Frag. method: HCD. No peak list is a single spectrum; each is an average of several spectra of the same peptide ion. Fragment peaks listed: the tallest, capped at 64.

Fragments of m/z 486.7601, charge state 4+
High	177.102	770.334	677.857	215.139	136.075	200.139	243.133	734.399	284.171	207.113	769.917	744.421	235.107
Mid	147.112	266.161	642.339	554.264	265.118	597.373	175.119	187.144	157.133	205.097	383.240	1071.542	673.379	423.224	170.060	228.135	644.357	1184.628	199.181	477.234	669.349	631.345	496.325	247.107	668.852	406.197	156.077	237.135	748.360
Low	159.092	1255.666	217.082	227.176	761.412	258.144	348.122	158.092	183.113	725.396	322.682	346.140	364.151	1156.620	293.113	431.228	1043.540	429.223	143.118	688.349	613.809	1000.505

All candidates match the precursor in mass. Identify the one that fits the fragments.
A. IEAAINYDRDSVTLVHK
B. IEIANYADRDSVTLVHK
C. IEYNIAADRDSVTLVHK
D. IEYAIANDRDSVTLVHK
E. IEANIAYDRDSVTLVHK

D, which is IEYAIANDRDSVTLVHK.

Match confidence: confident, 99%
Fragment annotation:
Imm-Y	136.075
y1	147.112
internal YA-CO	207.113
a2	215.139
internal YA	235.107
internal VH	237.135
b2	243.133
internal EY-CO	265.118
y2-H2O	266.161
y2	284.171
internal EY	293.113
internal EYA-H2O	346.140
internal EYA	364.151
y3	383.240
b3	406.197
b4	477.234
y4	496.325
y5	597.373
y11++	642.339
y12-H2O++	668.852
y12-NH3++	669.349
y12++	677.857
y13-H2O++	725.396
y13++	734.399
y14++	769.917